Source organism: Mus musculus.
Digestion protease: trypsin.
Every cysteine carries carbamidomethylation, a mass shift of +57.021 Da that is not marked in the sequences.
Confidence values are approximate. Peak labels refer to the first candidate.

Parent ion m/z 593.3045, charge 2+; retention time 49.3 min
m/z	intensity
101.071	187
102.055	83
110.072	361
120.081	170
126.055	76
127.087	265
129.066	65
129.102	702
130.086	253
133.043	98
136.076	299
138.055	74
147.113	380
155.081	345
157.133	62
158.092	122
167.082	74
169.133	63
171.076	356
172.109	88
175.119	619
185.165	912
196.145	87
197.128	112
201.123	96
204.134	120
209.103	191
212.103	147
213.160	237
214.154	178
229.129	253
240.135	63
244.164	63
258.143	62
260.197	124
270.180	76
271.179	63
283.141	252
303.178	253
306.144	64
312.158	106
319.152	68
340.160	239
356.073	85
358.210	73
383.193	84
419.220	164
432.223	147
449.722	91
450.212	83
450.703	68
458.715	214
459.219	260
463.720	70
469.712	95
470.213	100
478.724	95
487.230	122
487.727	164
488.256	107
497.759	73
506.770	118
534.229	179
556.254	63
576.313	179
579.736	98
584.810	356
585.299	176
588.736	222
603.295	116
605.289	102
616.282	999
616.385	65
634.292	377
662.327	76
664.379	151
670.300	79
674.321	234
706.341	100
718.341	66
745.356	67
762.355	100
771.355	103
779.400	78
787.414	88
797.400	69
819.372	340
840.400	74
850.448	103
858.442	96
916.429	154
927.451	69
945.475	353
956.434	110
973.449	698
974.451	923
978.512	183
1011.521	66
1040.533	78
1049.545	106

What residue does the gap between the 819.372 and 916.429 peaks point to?
gap=97.057; residue=proline (P); residue mass=97.053

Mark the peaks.
101.071 is imm(Q); 102.055 is imm(E); 158.092 is y1-NH3; 175.119 is y1; 185.165 is a2; 212.103 is int GPG; 213.160 is b2; 229.129 is y2-NH3; 270.180 is b3; 283.141 is int PGQ; 303.178 is y3; 340.160 is int GPGQ; 432.223 is y4; 450.212 is y8-NH3^2; 458.715 is y8^2; 487.230 is y9^2; 616.282 is y5-H2O; 634.292 is y5; 762.355 is y6; 819.372 is y7; 916.429 is y8; 956.434 is y9-NH3; 973.449 is y9

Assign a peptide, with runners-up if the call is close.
{"LVGPGQW[Oxidation]EGAR": "90%"}